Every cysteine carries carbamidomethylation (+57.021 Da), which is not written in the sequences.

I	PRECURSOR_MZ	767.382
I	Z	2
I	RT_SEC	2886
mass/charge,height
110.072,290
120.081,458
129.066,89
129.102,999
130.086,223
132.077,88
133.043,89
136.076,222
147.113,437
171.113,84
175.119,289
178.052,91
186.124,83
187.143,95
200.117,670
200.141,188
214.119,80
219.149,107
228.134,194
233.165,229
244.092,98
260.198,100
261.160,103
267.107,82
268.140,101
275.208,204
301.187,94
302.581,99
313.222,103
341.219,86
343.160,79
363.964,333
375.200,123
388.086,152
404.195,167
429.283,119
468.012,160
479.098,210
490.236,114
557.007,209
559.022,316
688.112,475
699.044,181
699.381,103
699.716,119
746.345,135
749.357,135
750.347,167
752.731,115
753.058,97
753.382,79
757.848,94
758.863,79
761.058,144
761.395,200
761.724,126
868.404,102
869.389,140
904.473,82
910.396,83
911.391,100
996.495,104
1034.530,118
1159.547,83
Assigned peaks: y1 147.11; y2 275.21; y6 753.38; y7 868.40; y8 996.50; y9 1159.55; b2 261.16; b3 375.20; y1-H2O 129.10; y1-NH3 130.09; b8-H2O 2+ 490.24; a2 233.17; parent-NH3 2+ 758.86; imm. F 120.08; imm. Y 136.08
Potential peptides:
1) FLNYKDTDFDKK | 0.99
Calculated mass: 1532.7511 Da; Explained intensity: 32%; Observed mass: 1532.749 Da

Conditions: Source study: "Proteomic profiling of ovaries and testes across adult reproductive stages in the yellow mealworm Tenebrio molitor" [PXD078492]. The sample is from Tenebrio molitor. Sample details: material: ovary; time: 1 days post-eclosion. Digestion enzyme: trypsin. The instrument was Q Exactive HF, and the fragmentation method was HCD.